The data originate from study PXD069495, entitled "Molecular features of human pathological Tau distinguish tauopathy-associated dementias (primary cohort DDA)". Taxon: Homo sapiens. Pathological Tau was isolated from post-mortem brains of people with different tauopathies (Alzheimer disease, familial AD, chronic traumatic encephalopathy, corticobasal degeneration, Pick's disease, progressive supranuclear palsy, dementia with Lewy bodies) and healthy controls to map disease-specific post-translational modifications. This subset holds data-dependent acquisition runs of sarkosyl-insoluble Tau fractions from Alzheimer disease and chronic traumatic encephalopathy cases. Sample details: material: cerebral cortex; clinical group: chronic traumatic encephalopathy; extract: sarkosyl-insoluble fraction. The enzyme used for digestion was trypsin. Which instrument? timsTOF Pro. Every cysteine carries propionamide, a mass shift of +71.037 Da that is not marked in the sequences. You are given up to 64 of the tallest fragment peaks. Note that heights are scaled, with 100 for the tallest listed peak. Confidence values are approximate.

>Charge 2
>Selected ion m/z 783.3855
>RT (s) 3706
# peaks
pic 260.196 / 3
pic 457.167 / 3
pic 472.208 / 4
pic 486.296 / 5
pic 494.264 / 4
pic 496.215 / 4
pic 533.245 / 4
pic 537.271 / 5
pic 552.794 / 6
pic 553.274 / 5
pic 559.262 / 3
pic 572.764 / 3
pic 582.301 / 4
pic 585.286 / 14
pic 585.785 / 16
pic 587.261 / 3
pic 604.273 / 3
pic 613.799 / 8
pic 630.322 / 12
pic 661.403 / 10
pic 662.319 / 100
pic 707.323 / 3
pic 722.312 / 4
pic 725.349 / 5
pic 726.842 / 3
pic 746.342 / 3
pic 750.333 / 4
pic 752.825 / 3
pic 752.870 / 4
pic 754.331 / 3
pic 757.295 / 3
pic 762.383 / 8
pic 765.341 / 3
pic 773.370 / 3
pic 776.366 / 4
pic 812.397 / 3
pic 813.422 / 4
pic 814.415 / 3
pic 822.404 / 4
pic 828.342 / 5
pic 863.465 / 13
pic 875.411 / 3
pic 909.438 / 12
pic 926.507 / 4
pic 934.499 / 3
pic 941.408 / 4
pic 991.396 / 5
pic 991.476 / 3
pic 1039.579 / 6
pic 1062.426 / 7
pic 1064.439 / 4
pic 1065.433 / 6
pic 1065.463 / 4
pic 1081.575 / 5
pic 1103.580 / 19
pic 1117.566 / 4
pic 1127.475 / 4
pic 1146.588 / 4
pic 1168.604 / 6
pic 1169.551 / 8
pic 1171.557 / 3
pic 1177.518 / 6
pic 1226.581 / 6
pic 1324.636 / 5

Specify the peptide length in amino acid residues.
The peptide is 13 residues long.

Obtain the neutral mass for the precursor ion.
1564.756 Da, obtained as 2 × (m/z − 1.00728).

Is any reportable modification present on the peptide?
Yep: oxidation on M8.

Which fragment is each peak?
y11(2+) (662.319) | y9(2+) M+1 (585.785) | y9(2+) (585.286) | y7 (909.438) | y11-CH4SO(2+) (630.322) | y10(2+) (613.799) | y6 (762.383) | y9 (1169.551) | y10 (1226.581) | b10 (1177.518) | y4 (486.296) | b5 (494.264) | y2 (260.196) | y12(2+) (726.842)

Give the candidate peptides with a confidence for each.
  IEPGPYFM[+15.9949]EPEIK, 0.99

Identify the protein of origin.
E3 ubiquitin-protein ligase HECW2 (HECW2, Q9P2P5), residues 125 to 137.